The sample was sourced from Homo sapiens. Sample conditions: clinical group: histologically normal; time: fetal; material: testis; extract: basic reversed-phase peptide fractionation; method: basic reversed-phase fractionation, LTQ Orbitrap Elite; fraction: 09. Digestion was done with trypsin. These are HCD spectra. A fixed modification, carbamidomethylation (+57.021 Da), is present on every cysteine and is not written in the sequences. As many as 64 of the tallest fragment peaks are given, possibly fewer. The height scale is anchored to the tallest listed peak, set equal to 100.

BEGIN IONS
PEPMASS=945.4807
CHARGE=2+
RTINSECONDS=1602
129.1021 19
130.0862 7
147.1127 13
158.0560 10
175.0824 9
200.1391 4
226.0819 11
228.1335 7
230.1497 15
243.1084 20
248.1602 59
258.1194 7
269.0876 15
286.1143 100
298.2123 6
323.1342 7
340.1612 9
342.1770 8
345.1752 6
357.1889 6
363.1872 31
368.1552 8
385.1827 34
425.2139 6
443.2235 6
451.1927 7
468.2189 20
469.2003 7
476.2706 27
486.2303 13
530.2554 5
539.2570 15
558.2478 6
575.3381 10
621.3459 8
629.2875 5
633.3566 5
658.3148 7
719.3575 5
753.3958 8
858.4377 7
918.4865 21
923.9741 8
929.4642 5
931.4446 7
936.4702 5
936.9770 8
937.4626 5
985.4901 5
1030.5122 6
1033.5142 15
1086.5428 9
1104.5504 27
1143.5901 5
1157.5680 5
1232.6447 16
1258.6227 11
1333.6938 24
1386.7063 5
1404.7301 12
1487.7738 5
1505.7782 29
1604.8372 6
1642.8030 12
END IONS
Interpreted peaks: {"147.1127": "y1 +K", "248.1602": "y2 +T", "363.1872": "y3 +D", "476.2706": "y4 +I", "575.3381": "y5 +V", "918.4865": "y9", "1033.5142": "y10 +D", "1104.5504": "y11 +A", "1232.6447": "y12 +K", "1333.6938": "y13 +T", "1404.7301": "y14 +A", "1505.7782": "y15 +T", "753.3958": "y15++", "1604.8372": "y16 +V", "158.0560": "b1 +(carb)-N", "286.1143": "b2 +Q", "385.1827": "b3 +V", "486.2303": "b4 +T", "658.3148": "b6 +AT", "1642.8030": "b16", "129.1021": "y1-H2O", "130.0862": "y1-NH3", "230.1497": "y2-H2O", "345.1752": "y3-H2O", "1086.5428": "y11-H2O", "1487.7738": "y15-H2O", "858.4377": "y17-NH3++", "269.0876": "b2-NH3", "368.1552": "b3-NH3", "468.2189": "b4-H2O", "469.2003": "b4-NH3", "539.2570": "b5-H2O", "258.1194": "a2", "357.1889": "a3", "936.4702": "precursor-H2O++", "200.1391": "internal KA", "228.1335": "internal QV", "936.9770": "precursor-H2O++ iso1"}
Ranked matches: {"(carb)-NQVTATKADGGTQVIDTK": 0.99}
Mods: carbamylation on the N-terminus | Calculated monoisotopic mass: 1888.9490 Da | Mass error: -1.2 ppm | Share of listed intensity explained: 78% | Bonds covered: 14 of 17 | Source protein: Dihydrolipoyl dehydrogenase, mitochondrial (DLD, P09622) | Location: 160-177 | Organism: Homo sapiens | Residues the ladder does not order: G10-Q13